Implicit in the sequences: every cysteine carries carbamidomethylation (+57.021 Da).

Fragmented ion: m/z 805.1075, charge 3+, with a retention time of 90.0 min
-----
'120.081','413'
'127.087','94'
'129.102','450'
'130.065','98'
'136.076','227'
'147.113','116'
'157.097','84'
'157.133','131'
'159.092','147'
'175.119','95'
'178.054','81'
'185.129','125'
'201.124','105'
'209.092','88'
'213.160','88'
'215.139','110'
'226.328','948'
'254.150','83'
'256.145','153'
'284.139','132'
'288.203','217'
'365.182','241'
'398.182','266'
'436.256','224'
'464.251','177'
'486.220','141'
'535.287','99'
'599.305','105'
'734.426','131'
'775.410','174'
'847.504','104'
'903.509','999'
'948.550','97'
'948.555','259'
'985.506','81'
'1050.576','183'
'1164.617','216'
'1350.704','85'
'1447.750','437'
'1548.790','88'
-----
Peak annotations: 120.08 (Imm-F) | 129.10 (y1-H2O) | 147.11 (y1) | 157.10 (internal-VG) | 159.09 (Imm-W) | 201.12 (internal-SI) | 209.09 (b2-NH3) | 215.14 (internal-IT) | 254.15 (internal-PVG) | 256.15 (internal-PW-CO) | 284.14 (internal-PW) | 365.18 (b4-NH3) | 398.18 (internal-PWN) | 464.25 (b5-NH3) | 535.29 (b6-NH3) | 734.43 (b8-H2O) | 847.50 (b9-H2O) | 903.51 (y8) | 948.55 (b10-H2O) | 1050.58 (y9) | 1164.62 (y10) | 1350.70 (y11) | 1447.75 (y12) | 1548.79 (y13)
Putative IDs:
1) QPVGVASIITPWNFPSAMITRK | fairly confident
Chemical formula: C111H177N29O29S
Monoisotopic mass: 2412.2988 Da
Mass error: +0.8 ppm
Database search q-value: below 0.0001
Order not shown by the fragments: Q1-I9, P15-R21

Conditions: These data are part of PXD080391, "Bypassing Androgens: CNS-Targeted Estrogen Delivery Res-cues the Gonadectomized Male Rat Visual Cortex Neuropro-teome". Species of origin: Rattus norvegicus. Visual cortex homogenized in 8 M urea, reduced, alkylated, trypsin digested, C18 cleanup; nanoLC on PepMap Neo C18 with Orbitrap Exploris 480, positive mode, DDA (90 min gradient) and DIA (60 min, variable 8 m/z windows). Conditions of this sample: strain: Brown Norway; material: visual cortex; treatment: orchiectomy. Digestion of the proteins employed trypsin. Instrument | Orbitrap Exploris 480.